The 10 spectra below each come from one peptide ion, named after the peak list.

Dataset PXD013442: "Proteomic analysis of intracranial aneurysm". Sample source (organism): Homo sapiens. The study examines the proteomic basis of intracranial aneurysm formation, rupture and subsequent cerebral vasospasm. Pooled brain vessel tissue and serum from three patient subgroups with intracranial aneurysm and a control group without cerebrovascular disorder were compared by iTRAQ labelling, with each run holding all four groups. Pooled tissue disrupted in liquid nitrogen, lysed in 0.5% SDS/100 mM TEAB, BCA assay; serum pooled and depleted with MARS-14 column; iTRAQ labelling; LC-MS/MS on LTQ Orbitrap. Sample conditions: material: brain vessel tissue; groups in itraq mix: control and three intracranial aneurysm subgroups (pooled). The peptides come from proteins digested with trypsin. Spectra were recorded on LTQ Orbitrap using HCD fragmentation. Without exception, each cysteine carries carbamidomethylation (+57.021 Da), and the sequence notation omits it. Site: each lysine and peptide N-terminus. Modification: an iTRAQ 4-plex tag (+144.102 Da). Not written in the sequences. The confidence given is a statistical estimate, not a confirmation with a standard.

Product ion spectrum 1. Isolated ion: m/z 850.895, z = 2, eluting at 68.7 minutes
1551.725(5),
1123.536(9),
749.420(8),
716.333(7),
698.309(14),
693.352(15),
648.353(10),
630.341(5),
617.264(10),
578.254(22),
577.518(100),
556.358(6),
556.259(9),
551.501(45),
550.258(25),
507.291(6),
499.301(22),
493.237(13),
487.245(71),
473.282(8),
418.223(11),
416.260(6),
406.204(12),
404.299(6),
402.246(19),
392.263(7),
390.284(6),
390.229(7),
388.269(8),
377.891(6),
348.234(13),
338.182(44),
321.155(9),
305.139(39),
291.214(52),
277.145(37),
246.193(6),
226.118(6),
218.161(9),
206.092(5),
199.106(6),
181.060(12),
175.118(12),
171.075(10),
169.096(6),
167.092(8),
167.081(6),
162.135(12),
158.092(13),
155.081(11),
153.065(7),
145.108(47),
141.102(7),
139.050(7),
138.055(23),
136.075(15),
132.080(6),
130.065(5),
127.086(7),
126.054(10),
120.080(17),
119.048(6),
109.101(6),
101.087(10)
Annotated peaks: [(175.118, "y1"), (406.204, "y4"), (493.237, "y5"), (693.352, "y7"), (1123.536, "y11"), (305.139, "b1"), (418.223, "b2"), (578.254, "b3"), (158.092, "y1-NH3"), (277.145, "a1"), (390.229, "a2"), (550.258, "a3"), (120.080, "immonium F"), (145.108, "tag ion")]
Peptide: CLCPEGFSLSSSGR
Posterior probability: 99%
Next best: nothing close
PTMs: only the fixed ones | Measured neutral mass: 1699.775 Da

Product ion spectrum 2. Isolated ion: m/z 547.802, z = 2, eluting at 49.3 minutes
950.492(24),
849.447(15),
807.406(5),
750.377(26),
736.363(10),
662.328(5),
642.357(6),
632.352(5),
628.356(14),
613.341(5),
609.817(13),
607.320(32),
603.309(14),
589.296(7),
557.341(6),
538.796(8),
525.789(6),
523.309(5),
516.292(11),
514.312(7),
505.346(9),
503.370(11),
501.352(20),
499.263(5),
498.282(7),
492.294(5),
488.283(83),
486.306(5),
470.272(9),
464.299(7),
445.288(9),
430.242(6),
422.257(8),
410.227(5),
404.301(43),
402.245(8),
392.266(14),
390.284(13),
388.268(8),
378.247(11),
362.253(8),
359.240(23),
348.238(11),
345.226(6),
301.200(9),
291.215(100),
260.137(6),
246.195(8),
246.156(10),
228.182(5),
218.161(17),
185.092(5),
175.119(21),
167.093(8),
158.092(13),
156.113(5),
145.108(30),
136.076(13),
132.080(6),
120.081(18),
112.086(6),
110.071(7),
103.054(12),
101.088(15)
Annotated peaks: [(175.119, "y1"), (359.240, "y3"), (488.283, "y4"), (603.309, "y5"), (750.377, "y6"), (849.447, "y7"), (246.156, "b1"), (345.226, "b2"), (492.294, "b3"), (607.320, "b4"), (736.363, "b5"), (807.406, "b6"), (158.092, "y1-NH3"), (470.272, "y4-H2O"), (218.161, "a1"), (464.299, "a3"), (538.796, "prec-H2O 2+"), (112.086, "immonium R-NH3"), (120.081, "immonium F"), (145.108, "tag ion")]
Peptide: TVFDEAIR
Posterior probability: 99%
Next best: nothing close
PTMs: only the fixed ones | Measured neutral mass: 1093.589 Da

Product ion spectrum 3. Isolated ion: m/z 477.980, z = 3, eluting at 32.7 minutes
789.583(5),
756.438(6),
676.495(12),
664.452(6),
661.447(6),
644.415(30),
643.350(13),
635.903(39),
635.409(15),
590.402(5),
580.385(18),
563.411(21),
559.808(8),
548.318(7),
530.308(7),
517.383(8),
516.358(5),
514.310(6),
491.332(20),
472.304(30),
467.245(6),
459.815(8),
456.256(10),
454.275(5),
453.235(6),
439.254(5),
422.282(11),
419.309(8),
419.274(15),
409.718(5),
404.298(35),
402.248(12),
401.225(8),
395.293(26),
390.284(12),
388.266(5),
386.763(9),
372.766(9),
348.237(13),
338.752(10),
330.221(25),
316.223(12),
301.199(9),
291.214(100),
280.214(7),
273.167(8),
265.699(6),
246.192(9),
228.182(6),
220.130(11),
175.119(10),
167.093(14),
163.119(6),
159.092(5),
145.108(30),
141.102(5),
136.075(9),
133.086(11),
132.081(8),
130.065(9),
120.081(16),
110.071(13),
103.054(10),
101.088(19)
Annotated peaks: [(291.214, "y1"), (563.411, "y2"), (676.495, "y3"), (338.752, "y3 2+"), (789.583, "y4"), (395.293, "y4 2+"), (459.815, "y5 2+"), (516.358, "y6 2+"), (580.385, "y8 2+"), (273.167, "b1"), (401.225, "b3"), (514.310, "b4"), (643.350, "b5"), (756.438, "b6"), (472.304, "prec-NH3 3+"), (145.108, "tag ion")]
Peptide: QGALELIKK
Posterior probability: 99%
Next best: nothing close
PTMs: only the fixed ones | Measured neutral mass: 1430.918 Da

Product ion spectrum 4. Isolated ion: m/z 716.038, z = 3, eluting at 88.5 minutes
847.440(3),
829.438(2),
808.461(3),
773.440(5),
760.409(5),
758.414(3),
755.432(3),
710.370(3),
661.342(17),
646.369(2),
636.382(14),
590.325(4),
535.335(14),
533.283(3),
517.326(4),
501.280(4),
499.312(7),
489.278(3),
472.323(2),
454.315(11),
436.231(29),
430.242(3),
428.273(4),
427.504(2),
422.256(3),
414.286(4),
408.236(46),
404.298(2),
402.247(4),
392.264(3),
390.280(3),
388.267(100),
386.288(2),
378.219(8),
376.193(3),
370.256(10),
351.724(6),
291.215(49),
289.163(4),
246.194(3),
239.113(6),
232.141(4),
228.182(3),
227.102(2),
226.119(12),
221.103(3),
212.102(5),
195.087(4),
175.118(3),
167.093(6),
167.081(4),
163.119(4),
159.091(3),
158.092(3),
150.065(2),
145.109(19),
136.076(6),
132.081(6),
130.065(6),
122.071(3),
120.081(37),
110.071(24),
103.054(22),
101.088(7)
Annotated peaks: [(291.215, "y1"), (388.267, "y2"), (535.335, "y3"), (636.382, "y4"), (773.440, "y5"), (232.141, "b1"), (289.163, "b2"), (436.231, "b3"), (533.283, "b4"), (661.342, "b5"), (760.409, "b6"), (847.440, "b7"), (370.256, "y2-H2O"), (517.326, "y3-H2O"), (755.432, "y5-H2O"), (378.219, "y5-H2O 2+"), (829.438, "b7-H2O"), (408.236, "a3"), (710.370, "prec-NH3 3+"), (221.103, "TH-H2O internal"), (226.119, "PQ internal"), (239.113, "TH internal"), (110.071, "immonium H"), (120.081, "immonium F"), (145.109, "tag ion")]
Peptide: SGFPQVSMFFTHTFPK
Posterior probability: 99%
Next best: nothing close
PTMs: only the fixed ones | Measured neutral mass: 2145.092 Da

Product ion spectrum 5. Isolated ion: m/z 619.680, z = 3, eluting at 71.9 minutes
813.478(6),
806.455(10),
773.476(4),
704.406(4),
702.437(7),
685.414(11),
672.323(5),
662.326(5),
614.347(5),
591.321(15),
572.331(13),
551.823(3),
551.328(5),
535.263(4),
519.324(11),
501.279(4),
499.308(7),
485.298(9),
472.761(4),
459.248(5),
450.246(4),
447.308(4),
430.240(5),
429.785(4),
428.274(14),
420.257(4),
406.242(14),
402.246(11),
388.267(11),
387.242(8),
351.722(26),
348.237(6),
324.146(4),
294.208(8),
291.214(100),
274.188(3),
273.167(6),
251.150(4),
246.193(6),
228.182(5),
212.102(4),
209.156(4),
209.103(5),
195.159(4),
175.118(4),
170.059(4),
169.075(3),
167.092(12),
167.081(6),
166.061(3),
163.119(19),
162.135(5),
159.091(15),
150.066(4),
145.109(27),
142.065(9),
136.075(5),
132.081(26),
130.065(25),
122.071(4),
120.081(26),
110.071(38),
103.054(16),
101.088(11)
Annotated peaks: [(291.214, "y1"), (406.242, "y2"), (519.324, "y3"), (806.455, "y5"), (273.167, "b1"), (459.248, "b2"), (572.331, "b3"), (685.414, "b4"), (813.478, "b5"), (274.188, "y1-NH3"), (110.071, "immonium H"), (159.091, "immonium W"), (145.109, "tag ion")]
Peptide: QWLLQTHWTLDK
Posterior probability: 99%
Next best: nothing close
PTMs: only the fixed ones | Measured neutral mass: 1856.018 Da

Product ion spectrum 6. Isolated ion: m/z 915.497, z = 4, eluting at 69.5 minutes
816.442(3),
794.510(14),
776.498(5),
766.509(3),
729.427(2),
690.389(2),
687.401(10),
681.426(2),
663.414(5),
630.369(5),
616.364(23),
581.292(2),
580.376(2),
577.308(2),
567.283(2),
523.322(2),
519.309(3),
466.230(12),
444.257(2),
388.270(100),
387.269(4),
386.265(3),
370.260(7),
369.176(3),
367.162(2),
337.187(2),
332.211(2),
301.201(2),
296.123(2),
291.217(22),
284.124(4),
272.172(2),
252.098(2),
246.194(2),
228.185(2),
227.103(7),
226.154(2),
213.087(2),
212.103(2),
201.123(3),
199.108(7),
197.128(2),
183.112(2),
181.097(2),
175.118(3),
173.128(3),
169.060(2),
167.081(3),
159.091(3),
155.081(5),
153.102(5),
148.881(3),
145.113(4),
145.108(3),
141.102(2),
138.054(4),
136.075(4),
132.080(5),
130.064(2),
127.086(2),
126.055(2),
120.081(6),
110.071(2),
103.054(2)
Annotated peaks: [(291.217, "y1"), (388.270, "y2"), (519.309, "y3"), (616.364, "y4"), (687.401, "y5"), (816.442, "y6"), (580.376, "b2"), (681.426, "b3"), (794.510, "b4"), (523.322, "b7 2+"), (630.369, "b9 2+"), (729.427, "b11 2+"), (370.260, "y2-H2O"), (663.414, "b3-H2O"), (332.211, "b3-H2O 2+"), (776.498, "b4-H2O"), (766.509, "a4"), (127.086, "PG-CO internal"), (155.081, "PG internal"), (173.128, "SL-CO internal"), (181.097, "PT-H2O internal"), (183.112, "SL-H2O internal"), (199.108, "PT internal"), (201.123, "SL internal"), (213.087, "DP internal"), (227.103, "PE internal"), (284.124, "PEG internal"), (369.176, "PGVD internal"), (466.230, "PPGVD internal"), (567.283, "PGVDPT internal"), (136.075, "immonium Y")]
Peptide: KYTLPPGVDPTQVSSSLSPEGTLTVEAPMPK
Posterior probability: 90%
Next best: nothing close
PTMs: only the fixed ones | Measured neutral mass: 3657.959 Da

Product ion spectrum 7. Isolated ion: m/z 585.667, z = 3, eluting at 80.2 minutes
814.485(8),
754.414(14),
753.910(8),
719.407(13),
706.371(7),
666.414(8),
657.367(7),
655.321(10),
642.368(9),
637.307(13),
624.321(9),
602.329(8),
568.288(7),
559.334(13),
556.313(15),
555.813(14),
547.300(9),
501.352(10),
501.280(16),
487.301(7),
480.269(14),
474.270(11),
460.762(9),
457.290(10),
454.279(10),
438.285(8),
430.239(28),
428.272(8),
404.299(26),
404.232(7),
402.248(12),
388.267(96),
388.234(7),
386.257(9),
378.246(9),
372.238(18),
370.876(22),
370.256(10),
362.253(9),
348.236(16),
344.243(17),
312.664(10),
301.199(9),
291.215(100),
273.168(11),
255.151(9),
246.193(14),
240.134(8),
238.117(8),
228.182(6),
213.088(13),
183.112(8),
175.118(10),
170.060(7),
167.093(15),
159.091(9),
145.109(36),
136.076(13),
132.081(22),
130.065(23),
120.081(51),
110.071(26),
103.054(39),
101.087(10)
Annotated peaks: [(273.168, "b2"), (372.238, "b3"), (255.151, "b4 2+"), (624.321, "b5"), (312.664, "b5 2+"), (555.813, "b8 2+"), (719.407, "b11 2+"), (547.300, "b8-NH3 2+"), (753.910, "b12-H2O 2+"), (754.414, "b12-NH3 2+"), (344.243, "a3"), (110.071, "immonium H"), (145.109, "tag ion"), (556.313, "b8 2+ iso1")]
Peptide: GAVHDVKDVLDSVL
Posterior probability: 90%
Next best: nothing close
PTMs: only the fixed ones | Measured neutral mass: 1753.979 Da

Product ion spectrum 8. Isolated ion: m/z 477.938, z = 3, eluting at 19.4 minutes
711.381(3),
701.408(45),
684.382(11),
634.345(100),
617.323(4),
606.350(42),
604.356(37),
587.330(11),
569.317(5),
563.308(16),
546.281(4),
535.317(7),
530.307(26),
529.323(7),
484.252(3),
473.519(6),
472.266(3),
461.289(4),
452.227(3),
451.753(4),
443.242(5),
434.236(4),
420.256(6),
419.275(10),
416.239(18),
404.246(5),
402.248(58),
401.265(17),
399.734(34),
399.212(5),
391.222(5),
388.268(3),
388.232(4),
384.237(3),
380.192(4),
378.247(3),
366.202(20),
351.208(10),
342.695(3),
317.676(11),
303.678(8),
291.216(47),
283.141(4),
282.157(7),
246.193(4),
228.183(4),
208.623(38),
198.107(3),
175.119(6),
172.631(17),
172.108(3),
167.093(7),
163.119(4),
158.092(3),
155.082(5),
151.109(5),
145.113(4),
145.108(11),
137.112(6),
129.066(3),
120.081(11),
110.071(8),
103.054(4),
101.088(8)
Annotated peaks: [(291.216, "y1"), (419.275, "y2"), (604.356, "y4"), (701.408, "y5"), (351.208, "y5 2+"), (399.734, "y6 2+"), (151.109, "b1 2+"), (416.239, "b2"), (208.623, "b2 2+"), (563.308, "b3"), (282.157, "b3 2+"), (634.345, "b4"), (317.676, "b4 2+"), (366.202, "b5 2+"), (443.242, "b7 2+"), (401.265, "y2-H2O"), (402.248, "y2-NH3"), (529.323, "y3-H2O"), (530.307, "y3-NH3"), (587.330, "y4-NH3"), (684.382, "y5-NH3"), (342.695, "y5-NH3 2+"), (391.222, "y6-NH3 2+"), (399.212, "b2-NH3"), (546.281, "b3-NH3"), (617.323, "b4-NH3"), (434.236, "b7-H2O 2+"), (535.317, "a3"), (606.350, "a4"), (472.266, "prec-NH3 3+"), (155.082, "PG internal"), (283.141, "PGQ internal"), (380.192, "PPGQ internal"), (120.081, "immonium F"), (145.108, "tag ion")]
Peptide: RDFAPPGQQK
Posterior probability: 99%
Next best: nothing close
PTMs: only the fixed ones | Measured neutral mass: 1430.792 Da

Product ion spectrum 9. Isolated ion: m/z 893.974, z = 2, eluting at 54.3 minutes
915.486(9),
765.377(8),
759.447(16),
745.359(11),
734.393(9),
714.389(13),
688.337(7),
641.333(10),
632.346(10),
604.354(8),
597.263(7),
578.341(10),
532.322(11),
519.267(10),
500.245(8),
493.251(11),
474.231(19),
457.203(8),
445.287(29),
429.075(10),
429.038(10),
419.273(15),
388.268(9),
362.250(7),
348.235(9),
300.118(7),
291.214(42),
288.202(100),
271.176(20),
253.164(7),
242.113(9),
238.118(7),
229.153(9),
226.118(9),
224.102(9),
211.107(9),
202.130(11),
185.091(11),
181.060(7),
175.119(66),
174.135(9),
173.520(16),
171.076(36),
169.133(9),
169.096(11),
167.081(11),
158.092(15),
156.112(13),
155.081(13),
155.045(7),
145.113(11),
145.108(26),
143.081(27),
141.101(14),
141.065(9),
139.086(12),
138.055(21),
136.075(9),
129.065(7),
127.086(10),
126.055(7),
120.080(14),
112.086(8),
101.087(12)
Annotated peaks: [(175.119, "y1"), (288.202, "y2"), (915.486, "y9"), (765.377, "y17 2+"), (714.389, "b7"), (158.092, "y1-NH3"), (271.176, "y2-NH3"), (493.251, "y10-NH3 2+"), (224.102, "PSG-H2O internal"), (242.113, "PSG internal"), (457.203, "PSGSGA internal"), (112.086, "immonium R-NH3"), (145.108, "tag ion")]
Peptide: LPSGSGAASPTGSAVDIR
Posterior probability: 90%
Next best: nothing close
PTMs: only the fixed ones | Measured neutral mass: 1785.933 Da

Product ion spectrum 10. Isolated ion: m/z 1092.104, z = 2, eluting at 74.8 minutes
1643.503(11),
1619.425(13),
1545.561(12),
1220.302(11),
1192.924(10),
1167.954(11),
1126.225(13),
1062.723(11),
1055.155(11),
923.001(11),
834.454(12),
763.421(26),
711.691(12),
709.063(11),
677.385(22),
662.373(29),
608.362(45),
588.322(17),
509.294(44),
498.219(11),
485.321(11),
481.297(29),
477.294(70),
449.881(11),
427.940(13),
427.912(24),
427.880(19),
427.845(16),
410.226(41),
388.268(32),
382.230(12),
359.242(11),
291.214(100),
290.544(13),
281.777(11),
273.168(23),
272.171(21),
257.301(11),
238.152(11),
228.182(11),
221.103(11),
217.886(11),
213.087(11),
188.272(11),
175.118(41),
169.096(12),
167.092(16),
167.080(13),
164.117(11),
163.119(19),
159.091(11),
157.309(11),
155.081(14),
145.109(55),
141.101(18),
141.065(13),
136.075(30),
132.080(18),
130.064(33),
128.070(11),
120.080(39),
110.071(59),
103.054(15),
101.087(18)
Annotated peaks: [(291.214, "y1"), (477.294, "y2"), (662.373, "y4"), (763.421, "y5"), (834.454, "y6"), (273.168, "b1"), (410.226, "b2"), (509.294, "b3"), (608.362, "b4"), (588.322, "y3-NH3"), (677.385, "b5-H2O"), (382.230, "a2"), (481.297, "a3"), (110.071, "immonium H"), (159.091, "immonium W"), (145.109, "tag ion")]
Peptide: QHVVSVEEALLATGQWK
Posterior probability: 99%
Next best: nothing close
PTMs: only the fixed ones | Measured neutral mass: 2182.193 Da